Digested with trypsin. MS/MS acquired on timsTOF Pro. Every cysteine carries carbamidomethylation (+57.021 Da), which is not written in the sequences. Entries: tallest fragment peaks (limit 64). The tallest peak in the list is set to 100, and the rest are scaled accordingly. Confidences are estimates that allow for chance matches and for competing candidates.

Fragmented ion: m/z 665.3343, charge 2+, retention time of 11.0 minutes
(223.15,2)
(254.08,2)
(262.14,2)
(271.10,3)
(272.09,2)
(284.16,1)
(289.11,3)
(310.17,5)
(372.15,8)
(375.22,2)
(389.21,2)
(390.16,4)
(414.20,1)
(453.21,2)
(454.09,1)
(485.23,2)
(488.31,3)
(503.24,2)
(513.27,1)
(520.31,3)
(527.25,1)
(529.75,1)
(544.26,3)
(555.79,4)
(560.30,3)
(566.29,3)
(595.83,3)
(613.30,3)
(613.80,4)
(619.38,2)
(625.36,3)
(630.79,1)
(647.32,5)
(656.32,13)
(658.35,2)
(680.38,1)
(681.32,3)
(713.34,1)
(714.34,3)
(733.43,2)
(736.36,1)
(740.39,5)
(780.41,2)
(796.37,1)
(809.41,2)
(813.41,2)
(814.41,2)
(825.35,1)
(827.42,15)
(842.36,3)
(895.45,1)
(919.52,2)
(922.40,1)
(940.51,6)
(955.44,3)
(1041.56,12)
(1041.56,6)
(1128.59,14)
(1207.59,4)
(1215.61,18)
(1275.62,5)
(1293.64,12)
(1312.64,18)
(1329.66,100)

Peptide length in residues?
Peptide length = 12 residues.

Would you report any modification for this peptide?
No, none to report.

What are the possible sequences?
NSSTLSDHIIDK (0.99)

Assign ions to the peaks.
y(2): 262.14
b(3)-H2O: 271.10
b(3): 289.11
b(4)-H2O: 372.15
y(3): 375.22
b(4): 390.16
b(5)-H2O: 485.23
y(4): 488.31
b(5): 503.24
y(10)-H2O++: 555.79
y(5): 625.36
precursor-H2O++: 656.32
y(6): 740.39
y(7)-H2O: 809.41
y(7): 827.42
b(8): 842.36
y(8): 940.51
b(9): 955.44
y(9): 1041.56
y(10): 1128.59
y(11): 1215.61
precursor: 1329.66

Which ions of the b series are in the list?
b3, b4, b5, b8 and b9.

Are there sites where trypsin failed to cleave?
None.

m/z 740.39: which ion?
The annotation at m/z 740.39 is y(6), which stands for the last 6 residues (DHIIDK), charge 1+.

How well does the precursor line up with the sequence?
Error -2.4 ppm vs. calculated m/z 665.3359.